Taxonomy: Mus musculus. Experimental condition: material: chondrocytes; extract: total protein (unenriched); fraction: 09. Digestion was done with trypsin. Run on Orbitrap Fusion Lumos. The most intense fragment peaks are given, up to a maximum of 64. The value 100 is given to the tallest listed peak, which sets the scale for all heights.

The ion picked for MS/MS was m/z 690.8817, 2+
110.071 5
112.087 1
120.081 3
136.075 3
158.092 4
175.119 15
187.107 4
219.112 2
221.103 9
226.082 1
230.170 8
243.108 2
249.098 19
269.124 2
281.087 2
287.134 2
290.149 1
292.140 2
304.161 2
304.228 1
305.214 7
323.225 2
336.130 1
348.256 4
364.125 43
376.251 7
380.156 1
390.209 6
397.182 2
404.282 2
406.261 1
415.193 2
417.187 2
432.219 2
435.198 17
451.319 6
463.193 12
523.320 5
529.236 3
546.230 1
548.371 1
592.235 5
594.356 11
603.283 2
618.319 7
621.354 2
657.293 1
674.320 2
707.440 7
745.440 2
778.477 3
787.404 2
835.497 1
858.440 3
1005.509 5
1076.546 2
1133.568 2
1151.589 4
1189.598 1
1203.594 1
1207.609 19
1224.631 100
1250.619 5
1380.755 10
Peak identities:
y(1)	175.12
y(2)	304.16
y(3)	432.22
y(5)	603.28
y(6)	674.32
y(7)	787.40
y(8)	858.44
y(9)	1005.51
b(1)	376.25
b(2)	523.32
b(3)	594.36
b(4)	707.44
b(5)	778.48
b(6)	835.50
y(1)-NH3	158.09
y(2)-NH3	287.13
y(3)-NH3	415.19
y(4)-NH3	529.24
y(6)-NH3	657.29
a(1)	348.26
prec	1380.76
int(AGN)	243.11
R-NH3 immonium	112.09
F immonium	120.08
cleaved tag	305.21
Call: [TMTpro]-AFALAGNQER
Estimated probability: 99%
Mods: a TMTpro tag on the N-terminus; Calculated monoisotopic mass: 1379.7482 Da